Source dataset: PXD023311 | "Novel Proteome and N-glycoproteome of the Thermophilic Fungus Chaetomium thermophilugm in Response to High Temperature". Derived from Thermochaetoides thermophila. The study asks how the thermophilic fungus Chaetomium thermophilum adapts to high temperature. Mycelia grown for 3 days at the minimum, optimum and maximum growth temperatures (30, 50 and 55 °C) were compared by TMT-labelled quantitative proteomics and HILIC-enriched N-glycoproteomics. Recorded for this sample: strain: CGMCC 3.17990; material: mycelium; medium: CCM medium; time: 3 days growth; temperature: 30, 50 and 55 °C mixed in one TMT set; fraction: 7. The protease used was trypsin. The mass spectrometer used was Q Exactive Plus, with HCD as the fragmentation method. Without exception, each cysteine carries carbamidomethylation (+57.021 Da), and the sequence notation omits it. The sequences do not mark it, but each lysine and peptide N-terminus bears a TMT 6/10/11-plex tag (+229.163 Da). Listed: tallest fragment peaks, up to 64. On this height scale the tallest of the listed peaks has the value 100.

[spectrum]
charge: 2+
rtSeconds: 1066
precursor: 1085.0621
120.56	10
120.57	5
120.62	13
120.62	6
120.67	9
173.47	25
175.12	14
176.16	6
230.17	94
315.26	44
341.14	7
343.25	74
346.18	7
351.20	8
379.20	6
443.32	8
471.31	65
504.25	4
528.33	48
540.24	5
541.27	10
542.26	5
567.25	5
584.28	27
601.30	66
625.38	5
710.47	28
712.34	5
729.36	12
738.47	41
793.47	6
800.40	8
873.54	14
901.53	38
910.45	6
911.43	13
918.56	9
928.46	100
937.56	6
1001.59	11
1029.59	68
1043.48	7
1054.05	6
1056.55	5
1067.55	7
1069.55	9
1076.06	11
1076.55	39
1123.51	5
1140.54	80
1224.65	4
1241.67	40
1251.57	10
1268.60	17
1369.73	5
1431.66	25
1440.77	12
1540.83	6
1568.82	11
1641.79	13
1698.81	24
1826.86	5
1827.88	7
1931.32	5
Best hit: IQGPIYQPDQAQPGTGNR
Confidence: 99%
Alternatives: n/a
Modifications: only the fixed ones
Molecular formula: C91[13C]4H150N27[15N]O30
Explained intensity: 88%
Cleavages seen: 15 of 17
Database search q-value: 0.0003
From protein: Exportin-1 C-terminal domain-containing protein (CTHT_0002400, G0RZB7)
Taxon: Chaetomium thermophilum
Neutral mass: 2168.110 Da
Identified fragments: y1 175.12; tag ion 230.17; a1 315.26; internal-QPD 341.14; b1 343.25; y3 346.18; a2 443.32; b2 471.31; y5 504.25; b3 528.33; internal-PDQAQ 540.24; y6-NH3 584.28; y6 601.30; b4 625.38; a5 710.47; y7-NH3 712.34; y7 729.36; b5 738.47; y8 800.40; a6 873.54; b6 901.53; y9-H2O 910.45; y9-NH3 911.43; y9 928.46; a7 1001.59; b7 1029.59; y10 1043.48; precursor-H2O^2+ 1076.06; precursor-NH3^2+ 1076.55; y11-NH3 1123.51; y11 1140.54; b9-NH3 1224.65; b9 1241.67; y12-NH3 1251.57; y12 1268.60; b10 1369.73; y13 1431.66; b11 1440.77; a12 1540.83; b12 1568.82; y15 1641.79; y16 1698.81; y17 1826.86; y17 isotope 1827.88